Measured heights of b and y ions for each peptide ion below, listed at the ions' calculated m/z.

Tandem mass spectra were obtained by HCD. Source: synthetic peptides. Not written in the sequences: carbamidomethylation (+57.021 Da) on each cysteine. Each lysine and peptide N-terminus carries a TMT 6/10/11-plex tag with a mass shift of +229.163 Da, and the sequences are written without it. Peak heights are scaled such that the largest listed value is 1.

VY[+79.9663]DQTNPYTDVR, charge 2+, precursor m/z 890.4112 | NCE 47
1093.53,0.020 y9
1030.44,0.030 b6
916.40,0.010 b5
864.42,0.010 y7
815.35,0.060 b4
750.38,0.060 y6
687.30,0.200 b3
572.27,0.060 b2
490.26,0.010 y4
389.21,0.030 y3
329.24,0.200 b1
274.19,1.000 y2
175.12,0.490 y1

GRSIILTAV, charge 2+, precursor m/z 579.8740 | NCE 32
1041.66,0.060 b8
970.62,0.110 b7
869.58,0.170 b6
756.49,0.110 b5
643.41,0.030 b4
521.33,1.000 b8(2+)
485.82,0.910 b7(2+)
443.29,0.020 b2
435.29,0.440 b6(2+)
403.26,0.030 y4
378.75,0.180 b5(2+)
322.21,0.050 b4(2+)
290.17,0.090 y3
189.12,0.260 y2
118.09,0.080 y1

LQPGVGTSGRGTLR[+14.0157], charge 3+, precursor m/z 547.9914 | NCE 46
1171.65,0.020 y12
969.56,0.020 b8
918.51,0.020 y9
781.48,0.030 b6
724.46,0.050 b5
650.36,0.040 y13(2+)
625.39,0.390 b4
586.33,0.200 y12(2+)
568.37,0.020 b3
537.80,0.030 y11(2+)
509.29,0.020 y10(2+)
471.31,1.000 b2
460.29,0.110 y4
459.76,0.020 y9(2+)
403.27,0.020 y3
380.72,0.020 y7(2+)
343.25,0.650 b1
308.70,0.010 y5(2+)
302.22,0.040 y2
189.13,0.570 y1

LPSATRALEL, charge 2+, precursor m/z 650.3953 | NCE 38
957.54,1.000 y9
860.48,0.070 y8
773.45,0.020 y7
702.41,0.020 y6
699.42,0.040 b5
598.38,0.120 b4
584.85,0.180 b9(2+)
527.34,0.040 b3
520.33,0.050 b8(2+)
479.27,0.030 y9(2+)
463.78,0.050 b7(2+)
440.31,0.020 b2
428.27,0.110 b6(2+)
343.25,0.810 b1
261.14,0.020 y2
132.10,0.030 y1

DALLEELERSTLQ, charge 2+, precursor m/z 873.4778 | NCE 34
1401.76,0.250 y12
1385.75,0.020 b10
1330.72,0.110 y11
1217.64,0.170 y10
1142.61,0.120 b8
1104.55,0.180 y9
1013.57,0.210 b7
975.51,0.180 y8
900.49,0.460 b6
846.47,0.210 y7
800.44,0.200 b12(2+)
771.45,0.370 b5
743.90,0.140 b11(2+)
733.38,0.060 y6
693.38,0.050 b10(2+)
649.86,0.230 b9(2+)
642.40,0.380 b4
604.34,0.300 y5
529.32,0.630 b3
416.23,0.570 b2
345.20,1.000 b1
260.16,0.060 y2
147.08,0.090 y1

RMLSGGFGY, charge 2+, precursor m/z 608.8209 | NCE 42
1035.56,0.080 b8
978.54,0.090 b7
831.47,0.700 b6
774.45,0.200 b5
717.43,0.090 b4
630.40,0.050 b3
518.28,0.130 b8(2+)
517.31,0.080 b2
489.77,0.100 b7(2+)
416.24,0.270 b6(2+)
387.73,0.180 b5(2+)
386.27,0.230 b1
359.22,0.070 b4(2+)
239.10,0.510 y2
182.08,1.000 y1

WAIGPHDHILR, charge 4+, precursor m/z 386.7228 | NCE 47
790.43,0.060 y6
657.39,0.040 b4
653.37,0.180 y5
538.35,0.460 y4
487.29,0.480 b2
416.25,1.000 b1
401.29,0.160 y3
395.72,0.060 y6(2+)
288.20,0.340 y2
269.68,0.020 y4(2+)
175.12,0.860 y1

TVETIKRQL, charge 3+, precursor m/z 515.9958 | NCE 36
1116.69,0.024 y7
660.38,0.381 b4
643.91,0.095 b7(2+)
608.38,0.333 y8(2+)
565.86,0.810 b6(2+)
559.33,0.762 b3
558.85,0.095 y7(2+)
494.33,1.000 y6(2+)
443.81,0.048 y5(2+)
430.29,0.381 b2
416.26,0.071 y3
387.26,0.071 y4(2+)
331.22,0.238 b1
260.16,0.071 y2
132.10,0.095 y1

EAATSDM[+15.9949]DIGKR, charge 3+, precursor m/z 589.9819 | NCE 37
1066.46,0.050 b8
817.51,0.010 y5
804.39,0.460 b6
797.41,0.040 b11(2+)
705.37,0.030 y11(2+)
702.48,0.050 y4
689.37,0.070 b5
602.33,0.160 b4
501.29,0.160 b3
482.78,0.100 y6(2+)
430.25,0.110 b2
409.26,0.050 y5(2+)
359.21,0.140 b1
351.74,1.000 y4(2+)
295.20,0.040 y3(2+)
175.12,0.100 y1

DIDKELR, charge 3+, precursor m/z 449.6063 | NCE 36
586.85,0.250 b6(2+)
573.31,0.390 b3
530.31,1.000 b5(2+)
501.81,0.260 y6(2+)
465.79,0.410 b4(2+)
458.28,0.130 b2
445.27,0.060 y5(2+)
417.25,0.030 y3
387.76,0.330 y4(2+)
345.20,0.250 b1
288.20,0.910 y2
175.12,0.620 y1

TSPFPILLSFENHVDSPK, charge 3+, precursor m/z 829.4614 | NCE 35
1575.86,0.130 b12
1461.82,0.100 b11
1388.70,0.080 y10
1332.78,0.060 b10
1301.67,0.030 y9
1185.71,0.130 b9
1154.60,0.090 y8
1098.68,0.210 b8
1035.07,0.060 y16(2+)
1025.56,0.120 y7
1007.53,0.080 b16(2+)
985.59,0.290 b7
964.01,0.170 b15(2+)
913.01,0.100 y14(2+)
911.51,0.210 y6
906.50,0.140 b14(2+)
872.51,0.470 b6
856.96,0.310 b13(2+)
774.46,0.630 y5
751.40,0.050 y11(2+)
694.85,0.090 y10(2+)
675.39,1.000 y4
662.37,0.580 b4
651.34,0.130 y9(2+)
577.80,0.050 y8(2+)
560.36,0.770 y3
513.28,0.140 y7(2+)
473.33,0.660 y2
456.26,0.260 y6(2+)
418.25,0.250 b2
376.28,0.240 y1
331.22,0.130 b1

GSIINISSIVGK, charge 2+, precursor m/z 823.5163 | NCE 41
1270.76,0.020 b11
1213.74,0.090 b10
1159.72,0.120 y9
1114.67,0.100 b9
1046.64,0.190 y8
1001.58,0.260 b8
932.60,0.120 y7
914.55,0.200 b7
827.52,0.300 b6
819.51,0.440 y6
732.48,0.230 y5
714.43,1.000 b5
645.45,0.140 y4
600.39,0.570 b4
532.37,0.530 y3
487.31,0.920 b3
433.30,0.800 y2
376.28,0.360 y1
374.22,0.840 b2
287.19,0.190 b1